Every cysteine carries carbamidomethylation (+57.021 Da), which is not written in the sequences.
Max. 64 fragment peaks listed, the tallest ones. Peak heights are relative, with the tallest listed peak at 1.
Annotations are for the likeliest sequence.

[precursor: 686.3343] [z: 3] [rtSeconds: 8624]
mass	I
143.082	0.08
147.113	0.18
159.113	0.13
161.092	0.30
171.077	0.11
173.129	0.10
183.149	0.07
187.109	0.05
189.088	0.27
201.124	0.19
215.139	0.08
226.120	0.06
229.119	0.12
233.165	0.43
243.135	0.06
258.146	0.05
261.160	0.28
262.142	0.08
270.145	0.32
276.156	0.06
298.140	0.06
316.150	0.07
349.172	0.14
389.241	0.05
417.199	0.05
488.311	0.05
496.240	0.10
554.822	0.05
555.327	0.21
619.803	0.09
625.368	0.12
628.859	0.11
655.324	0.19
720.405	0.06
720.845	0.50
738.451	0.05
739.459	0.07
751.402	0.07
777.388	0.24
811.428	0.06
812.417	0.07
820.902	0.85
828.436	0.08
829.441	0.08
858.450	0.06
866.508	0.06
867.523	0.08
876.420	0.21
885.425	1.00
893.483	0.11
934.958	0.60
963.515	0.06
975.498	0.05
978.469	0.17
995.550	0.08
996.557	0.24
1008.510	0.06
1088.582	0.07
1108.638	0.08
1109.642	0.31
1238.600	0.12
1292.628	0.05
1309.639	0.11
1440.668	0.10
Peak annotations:
147.11: y1
262.14: y2
349.17: y3
496.24: y4
893.48: y7
1008.51: y8
1238.60: y10
619.80: y10++
1309.64: y11
655.32: y11++
1440.67: y12
720.85: y12++
777.39: y13++
820.90: y14++
885.43: y15++
934.96: y16++
978.47: y17++
189.09: b2
417.20: b4
1292.63: y11-NH3
876.42: y15-H2O++
171.08: b2-H2O
270.15: b3-H2O
161.09: a2
159.11: int SV-CO
173.13: int SI-CO
187.11: int SV
201.12: int SI
229.12: int VE
233.17: int LF-CO
261.16: int LF
298.14: int SVE-H2O
316.15: int SVE
Assignment: TSVESIMATEDRQLFSDK, probability 99%
Molecular formula: C86H141N23O33S | Monoisotopic mass: 2055.9783 Da | Error: +1.4 ppm | Explained intensity: 73% | Bond coverage: 14 of 17 | Protein match: Carbamoyl-phosphate synthase [ammonia], mitochondrial (Cps1, Q8C196) | Protein positions: 536-553 | Species: Mus musculus | Observed mass: 2055.981 Da | Order not fixed by the main ion series: T9-E10, R12-L14

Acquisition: Taxonomy: Mus musculus. Experimental condition: material: primary hepatocytes; genotype: liver-specific Cluh knockout. The protease used was trypsin. The instrument in this experiment was Q Exactive; ions were fragmented by HCD.